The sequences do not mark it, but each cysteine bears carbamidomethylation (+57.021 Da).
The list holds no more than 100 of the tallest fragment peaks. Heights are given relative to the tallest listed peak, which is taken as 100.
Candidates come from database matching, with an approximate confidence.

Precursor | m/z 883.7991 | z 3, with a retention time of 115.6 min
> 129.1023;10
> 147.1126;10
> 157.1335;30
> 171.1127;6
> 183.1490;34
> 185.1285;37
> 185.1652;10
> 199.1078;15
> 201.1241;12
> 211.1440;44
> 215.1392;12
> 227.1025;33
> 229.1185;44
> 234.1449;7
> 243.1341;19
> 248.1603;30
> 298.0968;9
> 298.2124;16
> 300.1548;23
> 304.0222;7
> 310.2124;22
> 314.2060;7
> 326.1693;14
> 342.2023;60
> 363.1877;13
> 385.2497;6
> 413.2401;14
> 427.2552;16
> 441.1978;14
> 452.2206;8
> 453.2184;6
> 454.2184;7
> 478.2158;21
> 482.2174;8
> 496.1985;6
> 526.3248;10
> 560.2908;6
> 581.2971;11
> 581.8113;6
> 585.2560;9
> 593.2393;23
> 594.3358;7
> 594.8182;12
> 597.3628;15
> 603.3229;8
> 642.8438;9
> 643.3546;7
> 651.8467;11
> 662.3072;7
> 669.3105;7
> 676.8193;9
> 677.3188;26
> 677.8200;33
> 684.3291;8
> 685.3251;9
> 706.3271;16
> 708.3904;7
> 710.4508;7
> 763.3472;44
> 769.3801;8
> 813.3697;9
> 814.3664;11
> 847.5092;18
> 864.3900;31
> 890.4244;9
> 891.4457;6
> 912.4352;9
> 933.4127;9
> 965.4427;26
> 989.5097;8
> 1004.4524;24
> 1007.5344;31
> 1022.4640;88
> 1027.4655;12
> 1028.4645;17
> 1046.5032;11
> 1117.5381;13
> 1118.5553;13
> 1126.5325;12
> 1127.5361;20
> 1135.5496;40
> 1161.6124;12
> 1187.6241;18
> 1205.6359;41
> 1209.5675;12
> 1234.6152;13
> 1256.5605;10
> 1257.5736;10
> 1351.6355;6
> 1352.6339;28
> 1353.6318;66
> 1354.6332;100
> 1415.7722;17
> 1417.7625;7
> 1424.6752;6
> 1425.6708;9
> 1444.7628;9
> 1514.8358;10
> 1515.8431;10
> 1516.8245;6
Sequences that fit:
  ALLEVALHCPTPLVIGTTGLDDDTK - almost certain
Modifications: only the fixed ones
Theoretical neutral mass: 2648.3731 Da
Mass error: +0.9 ppm
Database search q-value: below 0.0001
From protein: 4-hydroxy-tetrahydrodipicolinate reductase (dapB, A0AAI8MNQ4)
Position in protein: 73-97
Taxon: Helicobacter cinaedi
Observed mass: 2648.375 Da
What each peak is:
m/z 147.1126: y1
m/z 248.1603: y2
m/z 363.1877: y3
m/z 478.2158: y4
m/z 593.2393: y5
m/z 706.3271: y6
m/z 763.3472: y7
m/z 864.3900: y8
m/z 965.4427: y9
m/z 1022.4640: y10
m/z 1135.5496: y11
m/z 1234.6152: y12
m/z 1444.7628: y14
m/z 185.1285: b2
m/z 298.2124: b3
m/z 427.2552: b4
m/z 526.3248: b5
m/z 597.3628: b6
m/z 710.4508: b7
m/z 847.5092: b8
m/z 1007.5344: b9
m/z 1205.6359: b11
m/z 603.3229: b11++
m/z 651.8467: b12++
m/z 1415.7722: b13
m/z 708.3904: b13++
m/z 1514.8358: b14
m/z 129.1023: y1-H2O
m/z 1004.4524: y10-H2O
m/z 1117.5381: y11-H2O
m/z 1187.6241: b11-H2O
m/z 642.8438: b12-H2O++
m/z 157.1335: a2
m/z 171.1127: internal VA
m/z 183.1490: internal PL-CO
m/z 199.1078: internal PT
m/z 201.1241: internal EV-CO
m/z 211.1440: internal PL
m/z 215.1392: internal LE-CO
m/z 229.1185: internal EV
m/z 243.1341: internal LE
m/z 298.0968: internal HC
m/z 300.1548: internal EVA
m/z 310.2124: internal PLV
m/z 342.2023: internal LEV
m/z 413.2401: internal LEVA
m/z 482.2174: internal ALHC
m/z 496.1985: internal HCPT
m/z 1515.8431: b14 13C

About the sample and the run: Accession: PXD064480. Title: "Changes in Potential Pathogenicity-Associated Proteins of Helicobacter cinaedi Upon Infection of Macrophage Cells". Taxonomy: Helicobacter cinaedi CCUG 18818 = ATCC BAA-847. Recorded for this sample: strain: ATCC BAA-847. Cleavage enzyme: trypsin. Mass spectrometer: Q Exactive HF.